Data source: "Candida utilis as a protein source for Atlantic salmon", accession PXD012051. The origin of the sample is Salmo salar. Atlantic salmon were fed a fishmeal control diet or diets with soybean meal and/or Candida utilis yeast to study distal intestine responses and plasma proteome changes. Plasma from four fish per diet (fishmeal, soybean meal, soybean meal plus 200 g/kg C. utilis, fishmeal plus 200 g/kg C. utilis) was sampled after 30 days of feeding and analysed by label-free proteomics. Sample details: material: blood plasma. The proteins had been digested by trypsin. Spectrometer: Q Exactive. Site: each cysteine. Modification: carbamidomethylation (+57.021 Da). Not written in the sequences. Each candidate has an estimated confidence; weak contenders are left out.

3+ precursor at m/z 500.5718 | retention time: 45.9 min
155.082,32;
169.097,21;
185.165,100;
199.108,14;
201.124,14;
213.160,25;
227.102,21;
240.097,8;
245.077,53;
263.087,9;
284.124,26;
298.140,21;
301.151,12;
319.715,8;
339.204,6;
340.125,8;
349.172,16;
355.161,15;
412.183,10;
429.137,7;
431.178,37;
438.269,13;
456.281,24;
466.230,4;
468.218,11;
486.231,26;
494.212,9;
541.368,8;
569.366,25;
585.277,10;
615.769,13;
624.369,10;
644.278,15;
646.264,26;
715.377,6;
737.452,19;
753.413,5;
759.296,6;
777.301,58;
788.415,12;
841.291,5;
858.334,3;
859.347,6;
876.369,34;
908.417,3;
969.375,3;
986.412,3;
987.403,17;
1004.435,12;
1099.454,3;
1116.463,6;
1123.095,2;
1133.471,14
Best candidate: LVGPEQVMCHSDK [99%]
Mods: only the fixed ones
Molecular formula: C62H102N18O21S2
Cleavages seen: 9 of 12
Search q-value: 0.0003
Protein: Complement factor H-like (LOC106598656, A0ABM3EHC4)
Position in protein: 1258-1270
Organism: Salmo salar
Order not shown by the fragments: L1-V2, S11-K13
Ion assignments: internal-GP = 155.082, a2 = 185.165, internal-PE-28 = 199.108, b2 = 213.160, internal-PE = 227.102, internal-GPE = 284.124, internal-HSD = 340.125, y3 = 349.172, internal-PEQ = 355.161, internal-GPEQ = 412.183, internal-MCH = 429.137, y4-18 = 468.218, y4 = 486.231, y10(2+) = 615.769, y11(2+) = 644.278, y5 = 646.264, y6-18 = 759.296, y6 = 777.301, y7-17 = 859.347, y7 = 876.369, y8-18 = 986.412, y8-17 = 987.403, y8 = 1004.435, y9 = 1133.471